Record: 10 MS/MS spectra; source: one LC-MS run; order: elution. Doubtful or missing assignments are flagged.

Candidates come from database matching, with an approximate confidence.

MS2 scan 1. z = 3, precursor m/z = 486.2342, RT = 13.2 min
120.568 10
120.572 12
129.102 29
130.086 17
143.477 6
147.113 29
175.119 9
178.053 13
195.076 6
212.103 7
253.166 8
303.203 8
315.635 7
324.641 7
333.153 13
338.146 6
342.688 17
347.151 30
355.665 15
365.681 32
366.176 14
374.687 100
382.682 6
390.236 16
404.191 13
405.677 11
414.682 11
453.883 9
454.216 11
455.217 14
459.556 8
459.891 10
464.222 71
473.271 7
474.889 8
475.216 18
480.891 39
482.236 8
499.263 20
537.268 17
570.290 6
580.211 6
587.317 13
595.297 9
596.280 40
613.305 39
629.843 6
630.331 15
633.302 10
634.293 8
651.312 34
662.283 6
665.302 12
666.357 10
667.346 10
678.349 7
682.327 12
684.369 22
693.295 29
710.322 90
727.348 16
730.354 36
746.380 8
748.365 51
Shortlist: unknown

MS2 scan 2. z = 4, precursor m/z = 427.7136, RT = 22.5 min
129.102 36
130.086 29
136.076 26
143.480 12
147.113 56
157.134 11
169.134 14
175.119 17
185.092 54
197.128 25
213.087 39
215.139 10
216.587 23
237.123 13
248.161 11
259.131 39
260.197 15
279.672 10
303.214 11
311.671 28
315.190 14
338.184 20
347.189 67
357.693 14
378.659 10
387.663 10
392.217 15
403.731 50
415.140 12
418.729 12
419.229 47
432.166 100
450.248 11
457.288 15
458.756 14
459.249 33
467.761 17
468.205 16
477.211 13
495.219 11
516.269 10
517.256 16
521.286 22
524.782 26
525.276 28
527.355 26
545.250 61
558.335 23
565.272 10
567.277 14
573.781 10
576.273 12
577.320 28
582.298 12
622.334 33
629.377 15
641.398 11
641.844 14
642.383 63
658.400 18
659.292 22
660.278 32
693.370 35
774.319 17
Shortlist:
  C(+57.02)RDLNN(+0.98)QLATAM(+15.99)RK	leaning
  C(+57.02)RDLN(+0.98)NQLATAM(+15.99)RK	doubtful
These differ only in where the modification sits.
Peak labels for the first candidate: y1 +K 147.113 | y2 +R 303.214 | y3 +M(+15.99) 450.248 | y4 +A 521.286 | y5 +T 622.334 | y5++ 311.671 | y6 +A 693.370 | y6++ 347.189 | y7++ +L 403.731 | y8++ +Q 467.761 | y9++ +N(+0.98) 525.276 | y10++ +N 582.298 | b3 +C(+57.02)RD 432.166 | b3++ 216.587 | b4 +L 545.250 | b5 +N 659.292 | b6 +N(+0.98) 774.319 | b6++ 387.663 | y1-H2O 129.102 | y1-NH3 130.086 | y4-CH4SO 457.288 | y5-CH4SO 558.335 | y5-CH4SO++ 279.672 | y6-CH4SO 629.377 | y6-CH4SO++ 315.190 | y6-H2O++ 338.184 | y8-H2O++ 458.756 | y8-NH3++ 459.249 | y9-H2O++ 516.269 | y10-NH3++ 573.781 | b3-NH3 415.140 | b6-H2O++ 378.659 | a4 517.256

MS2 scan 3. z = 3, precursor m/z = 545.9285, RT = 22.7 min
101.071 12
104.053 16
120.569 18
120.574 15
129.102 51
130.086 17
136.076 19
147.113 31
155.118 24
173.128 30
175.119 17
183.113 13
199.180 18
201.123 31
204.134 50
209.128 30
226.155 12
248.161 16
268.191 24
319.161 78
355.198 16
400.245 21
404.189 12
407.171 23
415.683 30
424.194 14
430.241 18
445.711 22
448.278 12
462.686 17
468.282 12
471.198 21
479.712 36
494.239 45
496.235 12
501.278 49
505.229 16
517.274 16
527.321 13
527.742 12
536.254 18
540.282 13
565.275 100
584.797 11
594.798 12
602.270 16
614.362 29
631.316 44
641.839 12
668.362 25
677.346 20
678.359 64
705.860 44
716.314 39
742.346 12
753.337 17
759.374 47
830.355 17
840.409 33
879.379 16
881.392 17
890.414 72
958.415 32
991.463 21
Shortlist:
  C(+57.02)RD(+57.02)LNNQLATAM(+15.99)R	tentative
  (+57.02)-C(+57.02)RDLNNQLATAM(+15.99)R	doubtful
These differ only in where the modification sits.
Peak labels for the first candidate: y1 +R 175.119 | y4 +TAM(+15.99) 494.239 | y5 +A 565.275 | y6 +L 678.359 | b4 602.270 | b5 +N 716.314 | b6 +N 830.355 | b6++ 415.683 | b7 +Q 958.415 | b7++ 479.712 | b8++ +L 536.254 | y4-CH4SO 430.241 | y5-CH4SO 501.278 | y6-CH4SO 614.362 | b6-NH3++ 407.171 | b7-NH3++ 471.198 | b8-NH3++ 527.742 | imm Q 101.071 | imm M 104.053

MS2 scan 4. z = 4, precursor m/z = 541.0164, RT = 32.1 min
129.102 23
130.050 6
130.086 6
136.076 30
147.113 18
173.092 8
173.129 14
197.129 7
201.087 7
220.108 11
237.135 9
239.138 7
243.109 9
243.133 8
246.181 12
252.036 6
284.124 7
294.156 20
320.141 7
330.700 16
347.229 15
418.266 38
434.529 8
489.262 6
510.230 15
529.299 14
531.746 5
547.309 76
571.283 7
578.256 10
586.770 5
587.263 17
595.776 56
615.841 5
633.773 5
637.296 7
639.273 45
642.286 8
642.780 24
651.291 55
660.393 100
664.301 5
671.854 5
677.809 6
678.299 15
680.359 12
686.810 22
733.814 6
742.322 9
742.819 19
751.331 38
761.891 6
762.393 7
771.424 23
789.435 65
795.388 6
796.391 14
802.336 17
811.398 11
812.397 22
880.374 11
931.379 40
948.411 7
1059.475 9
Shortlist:
  (+57.02)-VHSEEYEKNQAEIEATVK	tentative
  VH(+57.02)SEEYEKNQAEIEATVK	doubtful
  VHSE(+57.02)EYEKNQAEIEATVK	doubtful
These differ only in where the modification sits.
Peak labels for the first candidate: y1 +K 147.113 | y2 +V 246.181 | y3 +T 347.229 | y4 +A 418.266 | y5 +E 547.309 | y6 +I 660.393 | y6++ 330.700 | y7 +E 789.435 | y11++ 615.841 | y12++ +E 680.359 | y13++ +Y 761.891 | b2 +(+57.02)-VH 294.156 | b4 +SE 510.230 | b5 +E 639.273 | b5++ 320.141 | b6 +Y 802.336 | b7 +E 931.379 | b8 +K 1059.475 | b9++ +N 587.263 | b10++ +Q 651.291 | b10+++ 434.529 | b11++ +A 686.810 | b12++ +E 751.331 | y1-NH3 130.086 | y5-H2O 529.299 | y7-H2O 771.424 | b9-H2O++ 578.256 | b10-H2O++ 642.286 | b10-NH3++ 642.780 | b11-H2O++ 677.809 | b11-NH3++ 678.299 | b12-H2O++ 742.322 | b12-NH3++ 742.819 | a1 129.102 | internal AT 173.092 | internal AE 201.087 | internal NQ 243.109 | internal EI 243.133 | imm Y 136.076 | y13++ iso1 762.393

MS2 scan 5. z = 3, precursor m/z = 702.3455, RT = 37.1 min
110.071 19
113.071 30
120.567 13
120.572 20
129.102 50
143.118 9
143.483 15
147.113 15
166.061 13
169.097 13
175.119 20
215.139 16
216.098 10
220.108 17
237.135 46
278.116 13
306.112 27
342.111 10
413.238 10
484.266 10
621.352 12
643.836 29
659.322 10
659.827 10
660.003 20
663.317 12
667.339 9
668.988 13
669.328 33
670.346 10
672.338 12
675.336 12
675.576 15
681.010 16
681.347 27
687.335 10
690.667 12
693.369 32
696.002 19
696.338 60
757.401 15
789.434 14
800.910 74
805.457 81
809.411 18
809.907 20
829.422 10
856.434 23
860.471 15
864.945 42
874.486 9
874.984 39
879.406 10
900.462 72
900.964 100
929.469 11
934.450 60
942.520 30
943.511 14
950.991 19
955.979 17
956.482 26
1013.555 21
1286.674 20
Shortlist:
  (+57.02)-M(+15.99)TAQSQVSWAHPEYIKR	fairly confident
Peak labels: y1 +R 175.119 | y6 805.457 | y7 +H 942.520 | y8 +A 1013.555 | y10 +SW 1286.674 | y10++ 643.836 | y11++ +V 693.369 | y12++ +Q 757.401 | y13++ +S 800.910 | y14++ +Q 864.945 | y15++ +A 900.462 | y16++ +T 950.991 | b2 +(+57.02)-M(+15.99)T 306.112 | y14-NH3++ 856.434 | a2 278.116 | prec-CH4SO+++ 681.010 | prec-H2O+++ 696.338 | imm H 110.071 | prec-CH4SO+++ iso1 681.347 | y15++ iso1 900.964

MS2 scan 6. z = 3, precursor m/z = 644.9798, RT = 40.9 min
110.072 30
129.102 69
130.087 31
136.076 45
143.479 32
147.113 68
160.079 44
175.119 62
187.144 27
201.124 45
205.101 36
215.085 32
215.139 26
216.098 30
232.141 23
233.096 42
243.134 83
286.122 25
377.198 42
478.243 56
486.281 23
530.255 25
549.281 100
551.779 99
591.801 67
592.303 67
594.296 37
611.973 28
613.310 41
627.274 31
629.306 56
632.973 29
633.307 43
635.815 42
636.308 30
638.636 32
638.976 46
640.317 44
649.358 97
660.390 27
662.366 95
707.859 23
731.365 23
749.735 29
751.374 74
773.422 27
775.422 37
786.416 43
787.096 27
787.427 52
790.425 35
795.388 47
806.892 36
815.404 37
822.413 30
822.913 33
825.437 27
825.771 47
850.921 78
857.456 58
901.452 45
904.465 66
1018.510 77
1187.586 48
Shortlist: no confident match

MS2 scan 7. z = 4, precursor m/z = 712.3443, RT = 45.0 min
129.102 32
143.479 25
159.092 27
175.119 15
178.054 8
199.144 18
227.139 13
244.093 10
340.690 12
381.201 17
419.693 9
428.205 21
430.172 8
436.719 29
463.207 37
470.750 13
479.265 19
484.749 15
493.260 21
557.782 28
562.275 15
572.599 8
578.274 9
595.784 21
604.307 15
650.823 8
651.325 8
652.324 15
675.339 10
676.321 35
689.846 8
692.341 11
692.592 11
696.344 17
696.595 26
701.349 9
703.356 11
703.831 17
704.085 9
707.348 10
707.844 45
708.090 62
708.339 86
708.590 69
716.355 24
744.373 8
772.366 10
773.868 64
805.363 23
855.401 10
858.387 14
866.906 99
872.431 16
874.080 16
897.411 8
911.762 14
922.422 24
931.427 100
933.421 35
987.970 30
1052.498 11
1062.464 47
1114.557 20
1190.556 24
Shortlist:
  (+26.02)-ISKQNM(+15.99)QLEWDQLKEQENVC(+57.02)QR	doubtful
Peak labels: y1 +R 175.119 | y3 +C(+57.02)Q 463.207 | y4 +V 562.275 | y5 +N 676.321 | y6 +E 805.363 | y7 +Q 933.421 | y8 +E 1062.464 | y9 +K 1190.556 | y9++ 595.784 | y10++ +L 652.324 | y11++ +Q 716.355 | y12++ +D 773.868 | y13++ +W 866.906 | y13+++ 578.274 | y14++ +E 931.427 | y15++ +L 987.970 | y20+++ 874.080 | b2 +(+26.02)-IS 227.139 | b6 744.373 | b7 +Q 872.431 | b7++ 436.719 | b8++ +L 493.260 | b9 +E 1114.557 | b9++ 557.782 | b10++ +W 650.823 | b11++ +D 708.339 | b12++ +Q 772.366 | y11-H2O++ 707.348 | y13-NH3++ 858.387 | y14-H2O++ 922.422 | b7-NH3 855.401 | b7-NH3++ 428.205 | b8-NH3++ 484.749 | a2 199.144 | prec-CH4SO++++ 696.344 | prec-H2O++++ 707.844 | prec-NH3++++ 708.090 | internal DQ 244.093 | internal WDQ 430.172 | imm W 159.092 | b10++ iso1 651.325 | prec-CH4SO++++ iso1 696.595

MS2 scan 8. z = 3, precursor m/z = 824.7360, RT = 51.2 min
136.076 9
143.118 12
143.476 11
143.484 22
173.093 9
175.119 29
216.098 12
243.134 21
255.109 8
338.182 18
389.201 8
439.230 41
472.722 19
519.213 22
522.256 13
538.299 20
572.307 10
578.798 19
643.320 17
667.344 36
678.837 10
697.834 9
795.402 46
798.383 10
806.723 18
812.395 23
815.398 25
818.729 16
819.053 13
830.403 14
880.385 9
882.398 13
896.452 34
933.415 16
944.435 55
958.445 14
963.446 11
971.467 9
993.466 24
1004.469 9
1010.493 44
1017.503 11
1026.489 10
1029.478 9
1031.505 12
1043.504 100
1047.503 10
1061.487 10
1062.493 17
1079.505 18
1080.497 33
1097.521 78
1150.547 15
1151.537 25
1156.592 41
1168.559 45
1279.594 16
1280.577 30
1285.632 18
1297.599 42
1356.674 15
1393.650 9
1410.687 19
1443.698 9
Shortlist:
  (+57.02)-KYELDQEVIEASNTQEVTYR	tentative
  K(+57.02)YELDQEVIEASNTQEVTYR	doubtful
  KYELDQE(+57.02)VIEASNTQEVTYR	doubtful
These differ only in where the modification sits.
Peak labels for the first candidate: y1 +R 175.119 | y2 +Y 338.182 | y3 +T 439.230 | y4 +V 538.299 | y5 +E 667.344 | y6 +Q 795.402 | y7 +T 896.452 | y8 +N 1010.493 | y9 +S 1097.521 | y10 +A 1168.559 | y11 +E 1297.599 | y12 +I 1410.687 | b7 963.446 | y6-H2O++ 389.201 | y8-NH3 993.466 | y9-H2O 1079.505 | y9-NH3 1080.497 | y10-H2O 1150.547 | y10-NH3 1151.537 | y11-H2O 1279.594 | y11-NH3 1280.577 | y12-NH3 1393.650 | b14-H2O++ 830.403 | prec-H2O+++ 818.729 | prec-NH3+++ 819.053 | internal NT 216.098 | internal EL 243.134 | imm Y 136.076

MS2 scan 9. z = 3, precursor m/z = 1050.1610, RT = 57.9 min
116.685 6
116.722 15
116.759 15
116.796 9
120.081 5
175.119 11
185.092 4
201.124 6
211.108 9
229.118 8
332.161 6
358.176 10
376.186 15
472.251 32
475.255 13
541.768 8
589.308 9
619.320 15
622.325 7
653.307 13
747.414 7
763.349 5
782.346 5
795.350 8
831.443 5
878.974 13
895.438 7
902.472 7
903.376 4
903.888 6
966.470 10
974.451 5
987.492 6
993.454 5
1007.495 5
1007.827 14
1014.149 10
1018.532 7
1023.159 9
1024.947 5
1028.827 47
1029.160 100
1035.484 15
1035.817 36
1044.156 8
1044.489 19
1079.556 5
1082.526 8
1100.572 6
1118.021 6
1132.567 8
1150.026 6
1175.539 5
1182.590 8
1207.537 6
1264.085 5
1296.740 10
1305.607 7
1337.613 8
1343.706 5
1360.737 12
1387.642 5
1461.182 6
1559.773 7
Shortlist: no peptide assigned

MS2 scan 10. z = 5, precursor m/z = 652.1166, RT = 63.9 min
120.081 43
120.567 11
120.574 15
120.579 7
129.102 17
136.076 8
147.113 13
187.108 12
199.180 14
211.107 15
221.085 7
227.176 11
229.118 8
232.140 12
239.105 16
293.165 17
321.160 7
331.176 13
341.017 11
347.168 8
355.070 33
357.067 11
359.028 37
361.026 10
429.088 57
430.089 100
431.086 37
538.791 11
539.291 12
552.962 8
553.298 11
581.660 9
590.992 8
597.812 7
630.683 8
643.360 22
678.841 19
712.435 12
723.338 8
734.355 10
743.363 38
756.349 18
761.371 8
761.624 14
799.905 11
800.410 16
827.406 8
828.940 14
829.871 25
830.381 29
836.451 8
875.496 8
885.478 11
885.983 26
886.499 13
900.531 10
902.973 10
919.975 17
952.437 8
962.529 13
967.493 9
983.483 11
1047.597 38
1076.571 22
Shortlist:
  DVKPM(+31.99)SQQFRDFFIEYLKDVNENYAK	doubtful
Peak labels: y1 +K 147.113 | y8 952.437 | y11++ +YLK 678.841 | y12++ +E 743.363 | y13++ +I 799.905 | b12++ 756.349 | y1-H2O 129.102 | y12-H2O++ 734.355 | a2 187.108 | imm F 120.081 | imm Y 136.076 | y13++ iso1 800.410

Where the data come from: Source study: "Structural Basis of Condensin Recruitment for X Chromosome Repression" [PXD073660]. The sample was sourced from Caenorhabditis elegans. The study asks how the C. elegans dosage compensation condensin IDC is recruited to the X chromosomes and identifies SDC-3 as an adaptor binding the DPY-27 elbow. Purified recombinant condensin IDC subcomplexes and SDC-3 fragments were cross-linked with BS3 and analysed by cross-linking mass spectrometry to support cryo-EM structural modelling. Conditions of this sample: treatment: BS3 cross-linking; dose: 0.5 mM BS3; extract: in-gel trypsin digest of cross-linked bands. The protease here was trypsin. Run on Orbitrap Ascend.